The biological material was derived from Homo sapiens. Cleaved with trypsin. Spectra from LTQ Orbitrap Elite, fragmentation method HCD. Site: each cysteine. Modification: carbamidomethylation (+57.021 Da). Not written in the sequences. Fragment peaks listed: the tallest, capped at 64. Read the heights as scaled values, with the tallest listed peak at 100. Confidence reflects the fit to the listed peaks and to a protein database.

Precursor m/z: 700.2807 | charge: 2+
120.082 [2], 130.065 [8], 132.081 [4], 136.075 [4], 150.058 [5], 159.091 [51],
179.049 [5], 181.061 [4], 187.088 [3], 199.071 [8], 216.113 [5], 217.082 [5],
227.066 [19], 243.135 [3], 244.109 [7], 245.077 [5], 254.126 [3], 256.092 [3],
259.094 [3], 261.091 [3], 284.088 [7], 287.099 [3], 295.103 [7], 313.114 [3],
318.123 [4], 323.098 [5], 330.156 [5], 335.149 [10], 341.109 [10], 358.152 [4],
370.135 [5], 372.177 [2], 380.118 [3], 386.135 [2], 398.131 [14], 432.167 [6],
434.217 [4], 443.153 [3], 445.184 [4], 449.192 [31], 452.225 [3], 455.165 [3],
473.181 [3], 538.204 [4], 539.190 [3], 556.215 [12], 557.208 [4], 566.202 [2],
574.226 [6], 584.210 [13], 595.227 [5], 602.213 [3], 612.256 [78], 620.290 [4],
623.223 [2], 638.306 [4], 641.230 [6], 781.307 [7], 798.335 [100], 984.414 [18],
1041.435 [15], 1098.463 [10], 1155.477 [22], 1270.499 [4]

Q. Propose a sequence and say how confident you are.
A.
1. EDGGGWWYNRC [high]

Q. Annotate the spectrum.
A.
- Imm-Y, 136.075
- Imm-W, 159.091
- y(1)+, 179.049
- int(GW-CO), 216.113
- a(2)+, 217.082
- b(2)-H2O+, 227.066
- int(GW), 244.109
- b(2)+, 245.077
- b(3)-H2O+, 284.088
- int(DGGG), 287.099
- y(2)-NH3+, 318.123
- y(2)+, 335.149
- b(4)-H2O+, 341.109
- int(GGGW), 358.152
- b(5)-H2O+, 398.131
- y(3)-NH3+, 432.167
- int(YNR), 434.217
- y(3)+, 449.192
- b(6)-H2O+, 584.210
- y(4)-NH3+, 595.227
- y(4)+, 612.256
- int(WYNR), 620.290
- y(5)-NH3+, 781.307
- y(5)+, 798.335
- y(6)+, 984.414
- y(7)+, 1041.435
- y(8)+, 1098.463
- y(9)+, 1155.477
- y(10)+, 1270.499

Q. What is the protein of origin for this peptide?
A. Fibrinogen beta chain (FGB, P02675), residues 427 to 437.